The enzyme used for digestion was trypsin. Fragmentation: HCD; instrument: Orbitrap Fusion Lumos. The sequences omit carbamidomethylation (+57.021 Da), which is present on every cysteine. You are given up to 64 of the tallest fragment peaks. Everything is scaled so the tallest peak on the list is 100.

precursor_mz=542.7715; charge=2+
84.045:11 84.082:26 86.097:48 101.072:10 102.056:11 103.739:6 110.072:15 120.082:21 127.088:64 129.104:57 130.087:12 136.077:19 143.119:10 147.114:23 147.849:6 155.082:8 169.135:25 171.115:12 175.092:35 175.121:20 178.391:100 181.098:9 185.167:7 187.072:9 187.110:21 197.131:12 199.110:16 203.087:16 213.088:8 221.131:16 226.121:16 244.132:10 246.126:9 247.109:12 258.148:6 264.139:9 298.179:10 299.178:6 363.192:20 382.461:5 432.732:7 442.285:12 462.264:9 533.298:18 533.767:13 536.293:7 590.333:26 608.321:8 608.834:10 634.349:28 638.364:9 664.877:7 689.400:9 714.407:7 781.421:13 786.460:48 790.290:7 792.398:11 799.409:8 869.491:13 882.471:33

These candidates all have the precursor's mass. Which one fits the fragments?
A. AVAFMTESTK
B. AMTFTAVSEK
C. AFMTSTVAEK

B (AMTFTAVSEK).

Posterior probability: 0.99
Peak assignments:
- y1, 147.114
- y3, 363.192
- y4, 462.264
- y5, 533.298
- y6, 634.349
- y7, 781.421
- y8, 882.471
- b2, 203.087
- y1-H2O, 129.104
- y1-NH3, 130.087
- y2-H2O, 258.148
- y8-H2O++, 432.732
- a2, 175.092
- precursor-H2O++, 533.767
- imm. E-H2O, 84.045
- imm. K-NH3, 84.082
- imm. E, 102.056
- imm. F, 120.082